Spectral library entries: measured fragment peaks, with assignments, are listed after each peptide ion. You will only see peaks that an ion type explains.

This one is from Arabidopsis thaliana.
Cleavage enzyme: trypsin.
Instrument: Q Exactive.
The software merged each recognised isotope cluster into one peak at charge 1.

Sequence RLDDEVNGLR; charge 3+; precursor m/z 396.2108
(158.092, 3) = y1-NH3
(175.118, 22) = y1
(270.191, 3) = b2
(288.202, 9) = y2
(345.223, 15) = y3
(385.217, 5) = b3
(442.240, 16) = y4-NH3
(459.266, 78) = y4
(483.216, 3) = b4-NH3
(500.245, 62) = b4
(558.333, 4) = y5
(601.290, 5) = a5
(629.287, 100) = b5
(728.350, 4) = b6
Chance of being right: 0.99